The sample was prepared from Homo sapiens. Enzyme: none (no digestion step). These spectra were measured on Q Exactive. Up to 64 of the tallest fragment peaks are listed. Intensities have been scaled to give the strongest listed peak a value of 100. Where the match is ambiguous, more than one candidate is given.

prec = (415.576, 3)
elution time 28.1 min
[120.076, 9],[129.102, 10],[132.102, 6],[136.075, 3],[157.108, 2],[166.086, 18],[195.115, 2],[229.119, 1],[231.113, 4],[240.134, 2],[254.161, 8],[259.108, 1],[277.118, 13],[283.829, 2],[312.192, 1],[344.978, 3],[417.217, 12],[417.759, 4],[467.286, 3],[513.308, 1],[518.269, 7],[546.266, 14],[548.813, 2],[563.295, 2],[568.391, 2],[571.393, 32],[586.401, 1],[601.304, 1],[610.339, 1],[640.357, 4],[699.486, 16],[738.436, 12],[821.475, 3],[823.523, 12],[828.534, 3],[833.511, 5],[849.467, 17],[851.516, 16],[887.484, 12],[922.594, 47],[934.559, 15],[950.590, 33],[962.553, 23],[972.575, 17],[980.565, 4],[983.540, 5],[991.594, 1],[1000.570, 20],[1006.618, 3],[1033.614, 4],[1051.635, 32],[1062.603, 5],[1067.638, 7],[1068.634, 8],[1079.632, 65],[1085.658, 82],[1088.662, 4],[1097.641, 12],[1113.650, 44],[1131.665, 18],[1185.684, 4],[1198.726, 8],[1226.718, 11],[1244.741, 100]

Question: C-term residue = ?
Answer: The residue is phenylalanine (F).

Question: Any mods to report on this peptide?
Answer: No.

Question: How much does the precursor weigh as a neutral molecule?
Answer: (m/z − 1.00728) × 3 = 1243.706 Da.

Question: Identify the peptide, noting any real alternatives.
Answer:
  RPREAKLVEF: 99%

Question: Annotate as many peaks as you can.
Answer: 166.086 (y1), 254.161 (b2), 610.339 (b5), 738.436 (b6), 851.516 (b7), 950.590 (b8), 1079.632 (b9), 277.118 (y2-H2O), 833.511 (b7-H2O), 467.286 (b8-NH3(2+)), 1062.603 (b9-NH3), 823.523 (a7), 922.594 (a8), 1051.635 (a9)
Further peaks fit a co-eluting peptide: RPYEKGRLII/3 at m/z 415.59, with 132.102 (y1), 546.266 (b4), 571.393 (y5), 699.486 (y6), 828.534 (y7), 887.484 (b7), 991.594 (y8), 1000.570 (b8), 1113.650 (b9)